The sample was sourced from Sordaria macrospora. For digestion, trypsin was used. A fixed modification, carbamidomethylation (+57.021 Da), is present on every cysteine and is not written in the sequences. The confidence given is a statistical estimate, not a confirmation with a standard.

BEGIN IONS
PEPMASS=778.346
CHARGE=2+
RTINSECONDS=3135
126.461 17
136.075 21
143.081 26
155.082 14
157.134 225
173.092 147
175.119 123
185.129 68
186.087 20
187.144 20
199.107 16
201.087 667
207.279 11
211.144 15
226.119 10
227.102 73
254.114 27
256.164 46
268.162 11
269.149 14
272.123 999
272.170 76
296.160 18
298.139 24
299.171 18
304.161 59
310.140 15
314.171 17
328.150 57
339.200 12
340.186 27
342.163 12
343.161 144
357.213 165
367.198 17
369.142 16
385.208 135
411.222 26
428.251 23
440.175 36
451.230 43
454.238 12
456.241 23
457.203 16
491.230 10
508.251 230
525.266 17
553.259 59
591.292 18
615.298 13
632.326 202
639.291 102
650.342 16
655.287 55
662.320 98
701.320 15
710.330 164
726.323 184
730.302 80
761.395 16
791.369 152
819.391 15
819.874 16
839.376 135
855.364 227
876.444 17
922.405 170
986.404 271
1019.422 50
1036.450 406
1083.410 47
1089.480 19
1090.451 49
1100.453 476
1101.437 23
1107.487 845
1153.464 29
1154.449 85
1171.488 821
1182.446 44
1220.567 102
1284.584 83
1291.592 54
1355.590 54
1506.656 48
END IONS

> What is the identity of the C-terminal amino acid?
The residue is arginine (R).

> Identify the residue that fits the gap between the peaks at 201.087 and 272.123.
Delta = 71.036; match: alanine (A) (residue mass 71.037).

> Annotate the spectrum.
int(AI-CO)	157.134
a2	173.092
y1	175.119
int(AI)	185.129
int(AN)	186.087
b2	201.087
b3-H2O	254.114
int(AIA)	256.164
b3	272.123
int(EAI-H2O)	296.160
int(IAN)	299.171
y2	304.161
int(EAI)	314.171
a4	357.213
b4-H2O	367.198
b4	385.208
a5	428.251
y3	451.230
b5	456.241
y4	508.251
b6-NH3	553.259
y5-CH4SO	591.292
y5	655.287
y6-CH4SO	662.320
y6	726.323
y7-CH4SO	791.369
y7	855.364
y8-CH4SO	922.405
y8	986.404
y9-CH4SO	1036.450
y9	1100.453
y10-CH4SO	1107.487
y10-NH3	1154.449
y10	1171.488
y11-CH4SO	1220.567

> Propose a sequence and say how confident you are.
AEAIANMEAM(ox)GFER
Posterior probability: 85%
Other possibilities: AEAIANM(ox)EAMGFER (10%)
The doubt is over which residue is modified.

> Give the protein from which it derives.
UV excision repair protein RAD23 (SMACR_02013, A0A8S8ZUM0), residues 152 to 165.

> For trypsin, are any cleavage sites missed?
There are none.

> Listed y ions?
y1, y2, y3, y4, y5, y6, y7, y8, y9 and y10.

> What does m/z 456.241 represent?
Ion b5 is the peak at m/z 456.241: the first 5 residues (AEAIA), charge 1+.